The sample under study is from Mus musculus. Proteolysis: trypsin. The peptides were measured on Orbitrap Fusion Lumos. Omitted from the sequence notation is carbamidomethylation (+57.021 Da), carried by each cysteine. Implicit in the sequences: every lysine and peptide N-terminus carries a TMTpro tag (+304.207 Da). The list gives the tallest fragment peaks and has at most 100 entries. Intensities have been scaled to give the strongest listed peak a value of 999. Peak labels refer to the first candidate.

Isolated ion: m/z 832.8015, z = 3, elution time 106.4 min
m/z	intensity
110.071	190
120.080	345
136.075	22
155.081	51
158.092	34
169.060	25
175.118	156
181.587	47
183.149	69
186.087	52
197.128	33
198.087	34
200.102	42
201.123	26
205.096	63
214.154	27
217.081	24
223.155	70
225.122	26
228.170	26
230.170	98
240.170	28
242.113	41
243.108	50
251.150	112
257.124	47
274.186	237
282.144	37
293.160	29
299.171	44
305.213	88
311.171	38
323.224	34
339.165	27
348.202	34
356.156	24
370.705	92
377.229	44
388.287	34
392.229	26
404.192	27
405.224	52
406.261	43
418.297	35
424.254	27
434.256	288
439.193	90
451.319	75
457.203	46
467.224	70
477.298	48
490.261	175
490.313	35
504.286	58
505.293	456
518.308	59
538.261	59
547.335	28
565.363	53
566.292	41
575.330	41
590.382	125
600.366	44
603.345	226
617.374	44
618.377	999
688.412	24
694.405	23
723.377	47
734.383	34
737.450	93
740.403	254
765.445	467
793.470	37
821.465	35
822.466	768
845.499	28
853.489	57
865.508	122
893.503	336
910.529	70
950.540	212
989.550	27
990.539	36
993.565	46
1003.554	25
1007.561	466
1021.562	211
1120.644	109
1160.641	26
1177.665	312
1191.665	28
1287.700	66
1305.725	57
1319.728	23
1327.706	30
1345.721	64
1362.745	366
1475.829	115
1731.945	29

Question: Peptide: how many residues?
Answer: The peptide has 21 residues.

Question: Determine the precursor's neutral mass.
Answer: Applying (m/z − 1.00728) × 3 yields 2495.383 Da.

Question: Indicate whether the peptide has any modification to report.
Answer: Nope.

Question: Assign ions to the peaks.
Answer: y1 +R 175.118, y2 +V 274.186, y4 +SE 490.261, y5 +L 603.345, y6 +H 740.403, y6(2+) 370.705, y7 +I 853.489, y8 +P 950.540, y9 +G 1007.561, y9(2+) 504.286, y10 +L 1120.644, y11 +G 1177.665, y12 +Q 1305.725, y13 +G 1362.745, y14 +L 1475.829, y17 +GAQ 1731.945, b1 +E 434.256, b2 +A 505.293, b3 +L 618.377, b4 +F 765.445, b5 +G 822.466, b6 +A 893.503, b7 +Q 1021.562, b9 +LG 1191.665, b10 +Q 1319.728, y1-17 158.092, y6-17 723.377, y9-18 989.550, y9-17 990.539, y11-17 1160.641, y13-17 1345.721, b3-18 600.366, b7-18 1003.554, a1 406.261, a2 477.298, a3 590.382, a4 737.450, a6 865.508, a7 993.565, int. GP 155.081, int. GQ 186.087, int. AQ 200.102, int. LS 201.123, int. FG 205.096, int. SE 217.081, int. IH-28 223.155, int. GQG 243.108, int. IH 251.150, int. GAQ 257.124, int. QLG 299.171, int. PIH 348.202, int. FGAQ 404.192, int. GPIH 405.224, int. HLSE 467.224, immonium H 110.071, immonium F 120.080, whole tag 305.213

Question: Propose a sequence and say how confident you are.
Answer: EALFGAQLGQGLGPIHLSEVR (confidence 99%)